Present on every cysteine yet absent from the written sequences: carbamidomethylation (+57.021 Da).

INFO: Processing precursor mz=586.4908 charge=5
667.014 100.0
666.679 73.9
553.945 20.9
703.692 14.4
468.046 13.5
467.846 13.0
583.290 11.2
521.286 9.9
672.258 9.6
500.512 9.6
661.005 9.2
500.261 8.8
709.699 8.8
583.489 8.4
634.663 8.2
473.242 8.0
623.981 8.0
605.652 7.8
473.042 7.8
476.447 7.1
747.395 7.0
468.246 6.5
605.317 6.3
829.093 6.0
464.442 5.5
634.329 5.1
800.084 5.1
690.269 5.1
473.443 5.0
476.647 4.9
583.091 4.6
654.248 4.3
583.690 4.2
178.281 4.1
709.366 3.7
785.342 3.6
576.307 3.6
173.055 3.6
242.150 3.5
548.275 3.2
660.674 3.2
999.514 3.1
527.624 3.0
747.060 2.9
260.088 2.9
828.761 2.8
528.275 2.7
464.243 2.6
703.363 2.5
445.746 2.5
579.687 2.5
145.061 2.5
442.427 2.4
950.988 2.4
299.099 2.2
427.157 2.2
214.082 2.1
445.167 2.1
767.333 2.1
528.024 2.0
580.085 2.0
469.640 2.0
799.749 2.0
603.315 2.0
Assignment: DGSGGASGTLQPSSGGGSSNSRERHRLVSK (confidence 90%)
Chemical formula: C115H194N44O46
Monoisotopic mass: 2927.4194 Da
Mass error: -0.6 ppm
Bond coverage: 10 of 29
Protein: Cyclin-dependent kinase 12 (CDK12, Q9NYV4)
Species: Homo sapiens
Annotation:
667.014 100.0 <y19 3+ 13C>
666.679 73.9 <y19 3+>
553.945 20.9 <n/a>
703.692 14.4 <n/a>
468.046 13.5 <n/a>
467.846 13.0 <n/a>
583.290 11.2 <precursor-NH3 5+ 13C>
521.286 9.9 <n/a>
672.258 9.6 <b9-H2O>
500.512 9.6 <n/a>
661.005 9.2 <n/a>
500.261 8.8 <n/a>
709.699 8.8 <y20 3+ 13C>
583.489 8.4 <precursor-NH3 5+ 13C2>
634.663 8.2 <y18 3+ 13C>
473.242 8.0 <n/a>
623.981 8.0 <n/a>
605.652 7.8 <y17 3+ 13C>
473.042 7.8 <n/a>
476.447 7.1 <n/a>
747.395 7.0 <y21 3+ 13C>
468.246 6.5 <n/a>
605.317 6.3 <y17 3+>
829.093 6.0 <y24 3+ 13C>
464.442 5.5 <n/a>
634.329 5.1 <y18 3+>
800.084 5.1 <y23 3+ 13C>
690.269 5.1 <b9>
473.443 5.0 <n/a>
476.647 4.9 <n/a>
583.091 4.6 <precursor-NH3 5+>
654.248 4.3 <n/a>
583.690 4.2 <precursor-NH3 5+ 13C3>
178.281 4.1 <n/a>
709.366 3.7 <y20 3+>
785.342 3.6 <b10-H2O>
576.307 3.6 <y16 3+>
173.055 3.6 <b2>
242.150 3.5 <n/a>
548.275 3.2 <n/a>
660.674 3.2 <n/a>
999.514 3.1 <y19 2+>
527.624 3.0 <n/a>
747.060 2.9 <y21 3+>
260.088 2.9 <b3>
828.761 2.8 <y24 3+>
528.275 2.7 <n/a>
464.243 2.6 <n/a>
703.363 2.5 <n/a>
445.746 2.5 <n/a>
579.687 2.5 <n/a>
145.061 2.5 <a2>
442.427 2.4 <n/a>
950.988 2.4 <y18 2+>
299.099 2.2 <b4-H2O>
427.157 2.2 <b6-H2O>
214.082 2.1 <n/a>
445.167 2.1 <b6>
767.333 2.1 <n/a>
528.024 2.0 <n/a>
580.085 2.0 <n/a>
469.640 2.0 <n/a>
799.749 2.0 <y23 3+>
603.315 2.0 <n/a>

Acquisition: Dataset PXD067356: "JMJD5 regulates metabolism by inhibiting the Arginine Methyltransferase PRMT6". Organisms in this study: Homo sapiens and Mus musculus. The peptides come from proteins digested with trypsin. Peptides were fragmented with HCD and the spectra were recorded on Orbitrap Fusion Lumos.